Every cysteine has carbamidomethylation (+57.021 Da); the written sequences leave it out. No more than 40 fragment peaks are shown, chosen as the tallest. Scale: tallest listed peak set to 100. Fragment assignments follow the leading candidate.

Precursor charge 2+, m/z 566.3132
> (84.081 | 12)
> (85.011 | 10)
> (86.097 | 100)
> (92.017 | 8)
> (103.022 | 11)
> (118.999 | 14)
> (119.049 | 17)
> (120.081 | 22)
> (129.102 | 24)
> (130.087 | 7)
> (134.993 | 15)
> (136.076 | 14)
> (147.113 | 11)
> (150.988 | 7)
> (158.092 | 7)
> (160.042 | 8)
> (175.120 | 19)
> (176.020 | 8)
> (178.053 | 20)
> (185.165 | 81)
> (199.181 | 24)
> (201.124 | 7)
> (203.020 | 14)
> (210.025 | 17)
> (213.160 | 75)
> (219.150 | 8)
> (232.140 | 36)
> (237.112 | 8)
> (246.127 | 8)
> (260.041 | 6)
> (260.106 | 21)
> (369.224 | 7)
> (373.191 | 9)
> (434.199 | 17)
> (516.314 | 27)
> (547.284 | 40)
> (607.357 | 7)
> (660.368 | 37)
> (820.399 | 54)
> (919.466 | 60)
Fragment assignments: 175.120 y1 +R, 232.140 y2 +G, 434.199 y4 +SD, 547.284 y5 +I, 660.368 y6 +I, 820.399 y7 +C, 919.466 y8 +V, 213.160 b2 +IV, 158.092 y1-NH3, 185.165 a2, 201.124 int(IS), 260.106 int(VC), 373.191 int(VCI), 86.097 L/I immonium
Top hit: IVVCIISDGR
How sure: confident
Other candidates: -
Modifications: only the fixed ones
Monoisotopic mass: 1130.6118 Da
Error: +0.1 ppm
Backbone bonds with an ion: 7 of 9
From protein: Chitin synthase 1 (CHS1, P08004)
Position in protein: 493-502
Species: Saccharomyces cerevisiae
Residues whose order the peaks leave open: I1-V2, S7-D8

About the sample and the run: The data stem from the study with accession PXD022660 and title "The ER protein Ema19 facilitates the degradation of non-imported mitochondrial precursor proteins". The study covers Chlamydomonas reinhardtii and Saccharomyces cerevisiae. Recorded for this sample: material: cell lysate; medium: full medium with 2% glucose; extract: GFP-Trap co-immunoprecipitation, on-bead tryptic digest. The digestion used trypsin. Spectra were acquired on Q Exactive HF. Note that fragments of known charge are reported as if singly charged.